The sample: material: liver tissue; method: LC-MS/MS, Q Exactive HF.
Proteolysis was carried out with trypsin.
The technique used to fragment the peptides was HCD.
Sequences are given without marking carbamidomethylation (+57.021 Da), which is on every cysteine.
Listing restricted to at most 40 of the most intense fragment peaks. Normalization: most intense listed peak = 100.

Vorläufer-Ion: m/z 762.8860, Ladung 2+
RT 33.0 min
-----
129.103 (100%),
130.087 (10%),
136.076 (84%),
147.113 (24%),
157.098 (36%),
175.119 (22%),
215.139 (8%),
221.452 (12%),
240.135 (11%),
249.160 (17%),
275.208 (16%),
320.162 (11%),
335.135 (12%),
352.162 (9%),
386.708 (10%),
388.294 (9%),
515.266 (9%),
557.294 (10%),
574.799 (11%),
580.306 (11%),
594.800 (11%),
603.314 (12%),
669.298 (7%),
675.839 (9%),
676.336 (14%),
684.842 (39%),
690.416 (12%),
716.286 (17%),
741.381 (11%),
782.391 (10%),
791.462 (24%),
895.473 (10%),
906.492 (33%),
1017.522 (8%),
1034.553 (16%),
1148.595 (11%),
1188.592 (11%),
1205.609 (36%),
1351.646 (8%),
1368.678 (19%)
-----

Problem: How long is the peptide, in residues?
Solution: The peptide is 13 residues long.

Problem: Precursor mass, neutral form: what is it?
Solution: 1523.757 Da, calculated as (m/z − 1.00728) × 2.

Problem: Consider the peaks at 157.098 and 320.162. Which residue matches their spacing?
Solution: Taking the difference yields 163.064, in agreement with tyrosine (Y), residue mass 163.063.

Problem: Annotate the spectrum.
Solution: a1+ at 129.103, imm(Y) at 136.076, y12++ at 684.842, y11+ at 1205.609, b1+ at 157.098, y8+ at 906.492, y7+ at 791.462, y1+ at 147.113, y12+ at 1368.678, y2+ at 275.208, y9+ at 1034.553, y12-NH3++ at 676.336, internal YGN at 335.135, y6+ at 690.416, y11++ at 603.314, y10++ at 574.799, y10+ at 1148.595, b2+ at 320.162, y11-NH3++ at 594.800, y11-NH3+ at 1188.592, y1-NH3+ at 130.087, y12-H2O++ at 675.839, y3+ at 388.294, y9-NH3+ at 1017.522, y12-NH3+ at 1351.646

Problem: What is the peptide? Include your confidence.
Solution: {"[Carbamyl]-IYGNQDTSSQLKK": 0.99}

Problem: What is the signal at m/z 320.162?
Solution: That's b2+ at m/z 320.162, in other words the first 2 residues (IY), charge 1+.

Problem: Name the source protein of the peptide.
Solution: Inter-alpha-trypsin inhibitor heavy chain H2 (ITIH2, P19823), residues 476 to 488.

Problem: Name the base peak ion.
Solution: m/z 129.103 represents a1+, namely the first residue (I), charge 1+, minus CO.